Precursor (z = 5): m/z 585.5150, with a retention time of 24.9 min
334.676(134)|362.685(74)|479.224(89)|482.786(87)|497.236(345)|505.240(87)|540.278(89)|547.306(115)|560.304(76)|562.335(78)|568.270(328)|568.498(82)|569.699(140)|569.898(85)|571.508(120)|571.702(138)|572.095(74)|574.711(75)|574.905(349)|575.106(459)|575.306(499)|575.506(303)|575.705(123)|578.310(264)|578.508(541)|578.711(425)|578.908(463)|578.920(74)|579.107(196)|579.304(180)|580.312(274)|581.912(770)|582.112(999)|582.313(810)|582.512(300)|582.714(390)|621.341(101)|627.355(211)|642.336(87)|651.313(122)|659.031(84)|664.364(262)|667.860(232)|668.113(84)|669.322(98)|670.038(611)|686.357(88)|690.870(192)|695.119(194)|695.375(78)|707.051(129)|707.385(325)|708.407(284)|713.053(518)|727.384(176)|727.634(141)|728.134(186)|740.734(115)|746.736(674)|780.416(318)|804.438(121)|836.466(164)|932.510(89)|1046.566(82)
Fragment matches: 580.31 y(5), 708.41 y(6) +K, 836.47 y(7) +Q, 482.79 y(8)++ +K, 547.31 y(9)++ +E, 627.36 y(15)+++, 670.04 y(16)+++ +Q, 713.05 y(17)+++ +E, 746.74 y(18)+++ +T, 780.42 y(19)+++ +T, 932.51 y(23)+++, 686.36 b(6), 497.24 b(4)-NH3, 568.27 b(5)-NH3, 669.32 b(6)-NH3, 334.68 b(6)-H2O++, 581.91 p-H2O^5, 582.11 p-NH3^5, 582.31 p-NH3^5 13C, 582.51 p-NH3^5 13C2, 582.71 p-NH3^5 13C3
Match: QQKEATTEQQLRELFEKQKFKSAQ (prob. 90%)
PTMs: none; Molecular formula: C127H207N37O42; Calculated monoisotopic mass: 2922.5199 Da; Share of listed intensity explained: 49%; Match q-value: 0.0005; Protein match: Betaine--homocysteine S-methyltransferase 1 (Bhmt, O35490); Neutral mass: 2922.539 Da

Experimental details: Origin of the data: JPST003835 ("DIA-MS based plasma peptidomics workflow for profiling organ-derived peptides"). Sample from Mus musculus. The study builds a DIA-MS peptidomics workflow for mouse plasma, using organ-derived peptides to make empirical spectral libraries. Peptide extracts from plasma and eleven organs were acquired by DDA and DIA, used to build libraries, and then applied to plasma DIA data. Sample conditions: material: liver; extract: endogenous peptide extract. Note that the peptides were measured with no protease digestion. Instrument for these spectra: timsTOF HT.